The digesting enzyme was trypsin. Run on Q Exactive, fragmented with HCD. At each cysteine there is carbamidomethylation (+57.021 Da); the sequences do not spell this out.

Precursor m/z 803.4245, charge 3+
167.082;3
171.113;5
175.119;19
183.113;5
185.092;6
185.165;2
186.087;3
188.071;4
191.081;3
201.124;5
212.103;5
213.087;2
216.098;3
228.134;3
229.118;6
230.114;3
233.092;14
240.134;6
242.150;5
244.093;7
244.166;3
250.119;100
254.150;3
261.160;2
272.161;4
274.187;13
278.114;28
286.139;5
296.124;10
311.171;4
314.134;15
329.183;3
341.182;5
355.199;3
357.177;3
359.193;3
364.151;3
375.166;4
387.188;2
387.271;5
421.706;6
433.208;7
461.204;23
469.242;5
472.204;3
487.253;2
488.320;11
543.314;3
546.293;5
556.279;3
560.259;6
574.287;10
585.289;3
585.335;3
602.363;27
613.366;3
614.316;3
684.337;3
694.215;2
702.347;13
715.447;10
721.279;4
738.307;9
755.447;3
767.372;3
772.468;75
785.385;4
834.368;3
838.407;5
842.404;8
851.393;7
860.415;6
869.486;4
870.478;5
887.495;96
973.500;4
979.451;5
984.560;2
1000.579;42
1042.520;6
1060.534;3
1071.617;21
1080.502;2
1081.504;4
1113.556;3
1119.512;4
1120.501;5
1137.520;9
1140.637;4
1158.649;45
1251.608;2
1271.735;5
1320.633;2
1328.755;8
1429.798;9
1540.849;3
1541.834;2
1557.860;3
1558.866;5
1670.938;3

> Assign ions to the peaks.
m/z 175.12: y1 +R
m/z 274.19: y2 +V
m/z 387.27: y3 +L
m/z 488.32: y4 +T
m/z 602.36: y5 +N
m/z 715.45: y6 +L
m/z 772.47: y7 +G
m/z 887.50: y8 +D
m/z 1000.58: y9 +I
m/z 1071.62: y10 +A
m/z 1158.65: y11 +S
m/z 1271.74: y12 +I
m/z 1328.76: y13 +G
m/z 1429.80: y14 +T
m/z 1557.86: y15 +Q
m/z 1670.94: y16 +I
m/z 278.11: b2 +NY
m/z 375.17: b3 +P
m/z 738.31: b6 +SEF
m/z 851.39: b7 +I
m/z 979.45: b8 +Q
m/z 1080.50: b9 +T
m/z 1137.52: b10 +G
m/z 585.34: y5-NH3
m/z 755.45: y7-NH3
m/z 869.49: y8-H2O
m/z 1140.64: y11-H2O
m/z 721.28: b6-NH3
m/z 834.37: b7-NH3
m/z 1119.51: b10-H2O
m/z 1120.50: b10-NH3
m/z 250.12: a2
m/z 167.08: internal PS-H2O
m/z 171.11: internal GI
m/z 183.11: internal IS-H2O
m/z 185.09: internal PS
m/z 201.12: internal IS
m/z 212.10: internal QT-H2O
m/z 216.10: internal NT
m/z 228.13: internal LN
m/z 229.12: internal ID
m/z 230.11: internal QT
m/z 242.15: internal IQ
m/z 254.15: internal TGI-H2O
m/z 261.16: internal FI
m/z 272.16: internal TGI
m/z 286.14: internal IDG
m/z 296.12: internal PSE-H2O
m/z 311.17: internal LNT-H2O
m/z 314.13: internal PSE
m/z 329.18: internal LNT
m/z 357.18: internal AIDG
m/z 359.19: internal TGIS
m/z 364.15: internal SEF
m/z 387.19: internal SAID
m/z 461.20: internal PSEF
m/z 574.29: internal PSEFI
m/z 702.35: internal PSEFIQ
m/z 1558.87: y15 iso1

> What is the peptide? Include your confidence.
{"NYPSEFIQTGISAIDGLNTLVR": "confident"}

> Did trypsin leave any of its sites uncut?
Count: 0.

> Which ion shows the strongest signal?
The peak at m/z 250.119 comes from a2, that is, the first 2 residues (NY), charge 1+, minus CO.

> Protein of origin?
V-type ATP synthase beta chain (atpB, A3DHP1, Acetivibrio thermocellus), residues 122 to 143.

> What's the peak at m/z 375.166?
m/z 375.166 = b3; the first 3 residues (NYP), charge 1+.